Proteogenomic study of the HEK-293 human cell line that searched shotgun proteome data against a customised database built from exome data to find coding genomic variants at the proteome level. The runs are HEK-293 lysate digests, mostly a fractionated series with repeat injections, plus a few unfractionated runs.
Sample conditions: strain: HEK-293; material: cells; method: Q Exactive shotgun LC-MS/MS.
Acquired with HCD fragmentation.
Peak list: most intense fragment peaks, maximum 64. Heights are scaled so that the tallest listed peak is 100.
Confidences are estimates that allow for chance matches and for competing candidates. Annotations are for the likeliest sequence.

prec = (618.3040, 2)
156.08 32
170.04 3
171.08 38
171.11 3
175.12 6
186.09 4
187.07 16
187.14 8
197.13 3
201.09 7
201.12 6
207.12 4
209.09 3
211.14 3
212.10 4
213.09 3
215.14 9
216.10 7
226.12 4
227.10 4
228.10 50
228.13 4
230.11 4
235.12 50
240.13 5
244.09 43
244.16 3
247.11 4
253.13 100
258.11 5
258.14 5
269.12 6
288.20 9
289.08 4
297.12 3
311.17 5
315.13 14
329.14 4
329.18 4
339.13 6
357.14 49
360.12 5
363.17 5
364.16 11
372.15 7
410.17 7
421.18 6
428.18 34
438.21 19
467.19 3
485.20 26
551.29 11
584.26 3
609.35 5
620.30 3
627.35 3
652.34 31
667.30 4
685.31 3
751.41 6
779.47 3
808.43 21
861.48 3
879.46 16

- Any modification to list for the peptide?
  Yes, this peptide has acetylation on the N-terminus.

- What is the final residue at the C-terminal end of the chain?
  Histidine [H].

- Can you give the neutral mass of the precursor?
  That works out to 1234.593 Da: (m/z − 1.00728) × 2.

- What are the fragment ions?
  156.08 -> y1 +H | 253.13 -> y2 +P | 438.21 -> y4 +GQ | 551.29 -> y5 +L | 652.34 -> y6 +T | 751.41 -> y7 +V | 808.43 -> y8 +G | 879.46 -> y9 +A | 171.08 -> b2 +(+42.01)-AG | 228.10 -> b3 +G | 357.14 -> b4 +E | 428.18 -> b5 +A | 485.20 -> b6 +G | 584.26 -> b7 +V | 685.31 -> b8 +T | 235.12 -> y2-H2O | 363.17 -> y3-H2O | 364.16 -> y3-NH3 | 421.18 -> y4-NH3 | 339.13 -> b4-H2O | 410.17 -> b5-H2O | 467.19 -> b6-H2O | 667.30 -> b8-H2O | 329.14 -> a4 | 171.11 -> internal LG | 186.09 -> internal GQ | 187.07 -> internal GE | 187.14 -> internal TL-CO | 197.13 -> internal TL-H2O | 201.09 -> internal EA | 201.12 -> internal VT | 215.14 -> internal TL | 226.12 -> internal QP | 228.13 -> internal AGV | 240.13 -> internal GVT-H2O | 244.09 -> internal GGE | 258.11 -> internal GEA | 258.14 -> internal GVT | 315.13 -> internal GGEA | 329.18 -> internal AGVT

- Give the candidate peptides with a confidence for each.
  (+42.01)-AGGEAGVTLGQPH [0.99]

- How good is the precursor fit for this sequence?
  The theoretical value, m/z 618.3044, yields a relative error of -0.6 ppm.